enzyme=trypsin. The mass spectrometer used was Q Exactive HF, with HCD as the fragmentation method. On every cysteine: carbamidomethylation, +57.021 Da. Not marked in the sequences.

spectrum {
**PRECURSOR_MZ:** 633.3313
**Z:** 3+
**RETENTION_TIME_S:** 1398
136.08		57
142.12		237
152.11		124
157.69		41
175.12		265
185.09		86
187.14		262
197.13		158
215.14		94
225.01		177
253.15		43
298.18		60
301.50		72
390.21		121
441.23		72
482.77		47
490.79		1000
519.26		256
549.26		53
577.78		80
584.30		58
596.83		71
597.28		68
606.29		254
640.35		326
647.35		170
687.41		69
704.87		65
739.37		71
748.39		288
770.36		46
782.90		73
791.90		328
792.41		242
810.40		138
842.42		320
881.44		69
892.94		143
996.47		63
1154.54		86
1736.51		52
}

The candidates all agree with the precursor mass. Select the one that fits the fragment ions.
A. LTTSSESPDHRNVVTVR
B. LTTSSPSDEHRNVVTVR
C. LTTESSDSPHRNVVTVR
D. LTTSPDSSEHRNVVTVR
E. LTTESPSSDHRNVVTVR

Best fit: A
Matched b and y ion counts: 12 for A, 10 for B, 9 for C, 9 for D and 8 for E.

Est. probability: 0.99
Ions assigned:
y1	175.12
y6	687.41
y8++	490.79
y10++	596.83
y11++	640.35
y12++	704.87
y13++	748.39
y14++	791.90
y15++	842.42
y16++	892.94
b2	215.14
b11++	606.29
y13-H2O++	739.37
y14-H2O++	782.90
b2-H2O	197.13
b3-H2O	298.18
b11-H2O++	597.28
a2	187.14
int. SP	185.09